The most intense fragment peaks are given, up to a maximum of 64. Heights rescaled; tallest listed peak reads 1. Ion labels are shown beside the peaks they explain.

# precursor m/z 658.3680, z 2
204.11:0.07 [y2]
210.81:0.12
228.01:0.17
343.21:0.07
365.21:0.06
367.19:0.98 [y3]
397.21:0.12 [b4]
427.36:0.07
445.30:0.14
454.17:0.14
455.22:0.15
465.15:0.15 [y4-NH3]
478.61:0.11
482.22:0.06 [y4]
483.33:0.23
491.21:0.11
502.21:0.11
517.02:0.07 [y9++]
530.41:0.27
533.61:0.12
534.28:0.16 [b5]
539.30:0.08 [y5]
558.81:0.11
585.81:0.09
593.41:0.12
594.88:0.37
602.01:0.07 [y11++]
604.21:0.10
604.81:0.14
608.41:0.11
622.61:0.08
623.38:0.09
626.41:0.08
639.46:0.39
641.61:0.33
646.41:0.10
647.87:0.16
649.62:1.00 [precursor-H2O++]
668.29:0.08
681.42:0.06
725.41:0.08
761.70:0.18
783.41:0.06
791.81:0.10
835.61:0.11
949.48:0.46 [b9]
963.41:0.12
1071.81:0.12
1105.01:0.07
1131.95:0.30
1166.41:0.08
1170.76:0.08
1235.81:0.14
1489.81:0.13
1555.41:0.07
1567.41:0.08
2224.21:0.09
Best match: IAVLHDKGDYGK
ID confidence: 0.99
Modifications: none
Theoretical neutral mass: 1314.6932 Da
Error: +21.5 ppm
Matched intensity: 35%
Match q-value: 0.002
Protein: Amino acid ABC transporter, substrate-binding protein (dnm_011280, A0A975GKZ2)
Residues: 172-183
Measured neutral mass: 1314.721 Da
Order taken from the database: A2-V3, D6-K7, G11-K12

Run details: Material from Desulfonema magnum str. Montpellier was analysed. Cell pellets lysed in urea/thiourea buffer, reduced, alkylated, in-solution trypsin digest (1 µg); nanoLC trap-column with 25 cm C18 column, 240 min gradient; captive spray ESI, amaZon speed ETD ion trap, positive mode, top-20 MS/MS. Sample conditions: material: cells; medium: succinate; extract: whole-cell lysate, in-solution tryptic digest (shotgun). The digesting enzyme was trypsin. Instrument used: Bruker Daltonics amaZon series. Fragment tolerance: 0.5 m/z.